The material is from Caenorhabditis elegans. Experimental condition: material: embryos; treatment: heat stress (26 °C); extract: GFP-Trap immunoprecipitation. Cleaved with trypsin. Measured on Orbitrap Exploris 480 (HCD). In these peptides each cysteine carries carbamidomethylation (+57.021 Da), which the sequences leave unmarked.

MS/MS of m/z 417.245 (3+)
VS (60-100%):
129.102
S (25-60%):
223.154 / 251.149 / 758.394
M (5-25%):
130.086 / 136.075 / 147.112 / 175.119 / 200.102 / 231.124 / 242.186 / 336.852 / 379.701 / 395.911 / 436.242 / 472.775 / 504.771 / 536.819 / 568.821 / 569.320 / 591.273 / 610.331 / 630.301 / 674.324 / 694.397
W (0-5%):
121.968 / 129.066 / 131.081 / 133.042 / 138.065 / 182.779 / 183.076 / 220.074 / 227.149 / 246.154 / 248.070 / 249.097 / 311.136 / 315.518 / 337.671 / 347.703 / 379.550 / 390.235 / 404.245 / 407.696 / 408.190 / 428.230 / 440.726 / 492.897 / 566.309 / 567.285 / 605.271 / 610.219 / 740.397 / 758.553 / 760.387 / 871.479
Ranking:
  LKHIPRPNM[Oxidation]K: 0.99
Mods: oxidation on M9; Elemental formula: C55H96N18O13S; Intensity explained: 55%; Neutral mass: 1248.713 Da; Order not shown by the fragments: P5-P7, N8-M9
Identified fragments:
y1-H2O 129.102
y1-NH3 130.086
y1 147.112
b2 242.186
y8+++ 336.852
y6-CH4SO++ 347.703
y9+++ 379.550
y6++ 379.701
precursor-CH4SO+++ 395.911
y7-CH4SO++ 404.245
y3 408.190
y7++ 436.242
y8-CH4SO++ 472.775
y8++ 504.771
y9-CH4SO++ 536.819
y9++ 568.821
y9++ isotope 569.320
y6-CH4SO 694.397
y6 758.394
y7 871.479